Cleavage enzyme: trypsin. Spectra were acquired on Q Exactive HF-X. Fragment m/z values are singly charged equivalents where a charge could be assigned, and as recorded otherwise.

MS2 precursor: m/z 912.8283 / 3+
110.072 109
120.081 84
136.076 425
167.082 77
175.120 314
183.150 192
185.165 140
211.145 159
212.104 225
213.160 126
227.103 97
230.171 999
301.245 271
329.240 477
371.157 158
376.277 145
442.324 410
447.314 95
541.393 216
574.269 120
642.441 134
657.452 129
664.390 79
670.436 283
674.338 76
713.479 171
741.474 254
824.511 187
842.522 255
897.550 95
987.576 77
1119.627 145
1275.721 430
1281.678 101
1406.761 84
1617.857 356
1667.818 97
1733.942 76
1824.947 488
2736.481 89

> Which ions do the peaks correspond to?
175.120 -> y1, 674.338 -> y5, 1275.721 -> y8, 1406.761 -> y9, 1617.857 -> y11, 329.240 -> b1, 442.324 -> b2, 541.393 -> b3, 670.436 -> b4, 741.474 -> b5, 842.522 -> b6, 1119.627 -> b8, 1281.678 -> b18^2, 824.511 -> b6-H2O, 987.576 -> b7-H2O, 301.245 -> a1, 642.441 -> a4, 713.479 -> a5, 2736.481 -> precursor, 185.165 -> internal-LV-CO, 212.104 -> internal-NP, 213.160 -> internal-LV, 120.081 -> immonium F, 136.076 -> immonium Y, 230.171 -> cleaved tag

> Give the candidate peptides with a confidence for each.
[+229.1629]-VLVEATYNPNMPFK[+229.1629]WNAQR, 0.99

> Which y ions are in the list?
y1, y5, y8, y9 and y11.

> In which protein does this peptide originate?
Cell division cycle and apoptosis regulator protein 1 (CCAR1, Q8IX12), residues 186 to 204.